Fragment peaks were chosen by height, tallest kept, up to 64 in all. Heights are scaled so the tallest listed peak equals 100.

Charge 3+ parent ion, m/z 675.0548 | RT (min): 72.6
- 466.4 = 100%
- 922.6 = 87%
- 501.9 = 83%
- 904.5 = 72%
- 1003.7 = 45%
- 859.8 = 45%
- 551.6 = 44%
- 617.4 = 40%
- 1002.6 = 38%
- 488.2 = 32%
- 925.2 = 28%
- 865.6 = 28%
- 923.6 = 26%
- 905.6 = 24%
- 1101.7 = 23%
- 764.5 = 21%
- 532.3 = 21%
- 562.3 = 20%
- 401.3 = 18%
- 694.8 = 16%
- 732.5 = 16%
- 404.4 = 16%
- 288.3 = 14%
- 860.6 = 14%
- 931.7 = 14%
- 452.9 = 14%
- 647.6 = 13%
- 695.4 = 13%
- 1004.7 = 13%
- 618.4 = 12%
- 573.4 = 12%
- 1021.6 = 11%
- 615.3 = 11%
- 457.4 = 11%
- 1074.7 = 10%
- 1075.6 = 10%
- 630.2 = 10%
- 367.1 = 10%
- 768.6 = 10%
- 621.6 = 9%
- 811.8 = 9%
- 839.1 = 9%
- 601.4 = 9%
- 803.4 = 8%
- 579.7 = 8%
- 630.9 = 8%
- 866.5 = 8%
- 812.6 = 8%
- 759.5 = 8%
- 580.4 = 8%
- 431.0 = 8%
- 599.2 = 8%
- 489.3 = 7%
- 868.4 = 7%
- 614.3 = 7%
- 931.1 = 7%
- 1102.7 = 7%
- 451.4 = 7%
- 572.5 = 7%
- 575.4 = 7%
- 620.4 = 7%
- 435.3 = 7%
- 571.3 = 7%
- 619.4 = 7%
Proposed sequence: (itraq8)-VQSLQAAVGTFESILR (prob. 0.99)
PTMs: an iTRAQ 8-plex tag on the N-terminus
Molecular formula: C83[13C]7H151N24[15N]O27
Share of listed intensity explained: 64%
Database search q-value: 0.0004
Neutral mass: 2022.143 Da
Fragment matches:
m/z 288.3: y2
m/z 401.3: y3
m/z 404.4: b1
m/z 466.4: b6++
m/z 488.2: y4
m/z 489.3: y4 13C
m/z 501.9: b7++
m/z 532.3: b2
m/z 551.6: b8++
m/z 601.4: b3-H2O
m/z 617.4: y5
m/z 618.4: y5 13C
m/z 621.6: b10-H2O++
m/z 732.5: b4
m/z 759.5: b12-H2O++
m/z 764.5: y6
m/z 768.6: b12++
m/z 859.8: b14-H2O++
m/z 865.6: y7
m/z 866.5: y7 13C
m/z 868.4: b14++
m/z 922.6: y8
m/z 923.6: y8 13C
m/z 925.2: b15++
m/z 931.7: b6
m/z 1002.6: b7
m/z 1021.6: y9
m/z 1074.7: y10-H2O
m/z 1101.7: b8
m/z 1102.7: b8 13C

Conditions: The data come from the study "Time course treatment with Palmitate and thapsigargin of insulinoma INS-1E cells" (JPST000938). The sample derives from Rattus rattus. Experimental condition: material: INS-1E insulinoma cells; strain: INS-1E. Enzyme: trypsin. Run on LTQ Orbitrap Velos, fragmented with CID. Fragment tolerance: 0.5 m/z.